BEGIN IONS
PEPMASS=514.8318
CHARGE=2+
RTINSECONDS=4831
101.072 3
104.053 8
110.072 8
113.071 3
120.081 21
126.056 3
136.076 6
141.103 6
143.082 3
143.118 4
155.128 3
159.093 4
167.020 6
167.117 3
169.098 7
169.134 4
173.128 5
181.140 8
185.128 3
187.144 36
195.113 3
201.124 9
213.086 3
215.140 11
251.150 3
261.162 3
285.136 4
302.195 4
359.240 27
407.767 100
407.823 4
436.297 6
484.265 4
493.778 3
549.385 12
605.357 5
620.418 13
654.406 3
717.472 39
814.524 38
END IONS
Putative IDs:
1. TLPPALAALR(+6.02) [0.99]
Modifications: a heavy SILAC label on R10
Elemental formula: C41[13C]6H83N13O12
Calculated monoisotopic mass: 1027.6485 Da
Precursor error: +0.5 ppm
Intensity explained: 73%
Bond coverage: 6 of 9
Taxon: Homo sapiens
Fragment annotation: {"PA-CO internal": 141.103, "AA internal": 143.082, "PP-CO internal": 167.117, "PA internal": 169.098, "y1+": 181.140, "AL internal": 185.128, "a2+": 187.144, "PP internal": 195.113, "b2+": 215.140, "y6-NH3++": 302.195, "y7++": 359.240, "y8++": 407.767, "y4+": 436.297, "y5+": 549.385, "y6+": 620.418, "y7+": 717.472, "y8+": 814.524}

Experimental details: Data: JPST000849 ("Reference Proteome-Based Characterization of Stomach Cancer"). The material is from Homo sapiens. Experimental condition: strain: SNU-1; material: cells; health: stomach cancer; fraction: fraction 7. Enzyme used for proteolysis: trypsin. Recorded with HCD fragmentation (instrument: Q Exactive).